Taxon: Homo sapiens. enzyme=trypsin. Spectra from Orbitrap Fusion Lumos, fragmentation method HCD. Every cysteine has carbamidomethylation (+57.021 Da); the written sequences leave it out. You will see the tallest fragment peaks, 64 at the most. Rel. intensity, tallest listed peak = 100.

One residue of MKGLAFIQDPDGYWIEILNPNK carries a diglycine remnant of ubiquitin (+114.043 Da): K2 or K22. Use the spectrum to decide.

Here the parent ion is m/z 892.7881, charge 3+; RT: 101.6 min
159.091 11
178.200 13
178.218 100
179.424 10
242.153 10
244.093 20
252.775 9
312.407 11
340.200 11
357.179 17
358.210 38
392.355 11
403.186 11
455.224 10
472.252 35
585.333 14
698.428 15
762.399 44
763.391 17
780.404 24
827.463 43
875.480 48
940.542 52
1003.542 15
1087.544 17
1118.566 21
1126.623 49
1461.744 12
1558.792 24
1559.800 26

K2 carries the modification: MK[+114.0429]GLAFIQDPDGYWIEILNPNK. A fit to b7 at 875.480, y8 at 940.542 and y9 at 1126.623 is obtained with K2 and not with K22.

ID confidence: 99%
Fragment annotation: y3 358.210; y4 472.252; y5 585.333; y6 698.428; y7 827.463; y8 940.542; y9 1126.623; y12 1461.744; y13 1558.792; b6 762.399; b7 875.480; b8 1003.542; b9 1118.566; y3-18 340.200; y4-17 455.224; internal QD 244.093; internal IQD 357.179; Imm-W 159.091; y13+i 1559.800